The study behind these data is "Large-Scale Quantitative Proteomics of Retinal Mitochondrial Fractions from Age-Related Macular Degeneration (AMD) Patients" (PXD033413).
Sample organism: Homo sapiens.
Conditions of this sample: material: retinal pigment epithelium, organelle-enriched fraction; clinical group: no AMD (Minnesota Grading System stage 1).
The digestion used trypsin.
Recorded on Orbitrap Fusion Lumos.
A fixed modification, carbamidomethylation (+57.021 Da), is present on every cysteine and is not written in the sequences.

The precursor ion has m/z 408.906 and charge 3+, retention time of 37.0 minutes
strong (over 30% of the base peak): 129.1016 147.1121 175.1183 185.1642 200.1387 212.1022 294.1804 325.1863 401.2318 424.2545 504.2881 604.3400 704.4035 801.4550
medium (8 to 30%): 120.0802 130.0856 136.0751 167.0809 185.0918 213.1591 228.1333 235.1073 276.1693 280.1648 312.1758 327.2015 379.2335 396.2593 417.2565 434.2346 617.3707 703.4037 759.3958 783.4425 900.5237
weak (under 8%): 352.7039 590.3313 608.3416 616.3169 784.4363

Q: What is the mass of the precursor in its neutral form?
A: The m/z less the proton mass (1.00728), all multiplied by 3, is 1223.696 Da.

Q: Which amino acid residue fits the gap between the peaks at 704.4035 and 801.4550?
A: Difference 97.0515, in line with proline (P) (residue mass 97.0528).

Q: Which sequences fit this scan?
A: PNLVPSISNKR (almost certain, 99%)

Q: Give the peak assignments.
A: internal PS-H2O (167.0809) | y1 (175.1183) | internal PS (185.0918) | internal LV-CO (185.1642) | internal NL-CO (200.1387) | b2 (212.1022) | internal LV (213.1591) | internal NL (228.1333) | b3 (325.1863) | internal NLV (327.2015) | y6++ (352.7039) | a4 (396.2593) | y7++ (401.2318) | y3 (417.2565) | b4 (424.2545) | y4 (504.2881) | b6-H2O (590.3313) | b6 (608.3416) | y5 (617.3707) | y6 (704.4035) | y7-H2O (783.4425) | y7-NH3 (784.4363) | y7 (801.4550) | y8 (900.5237)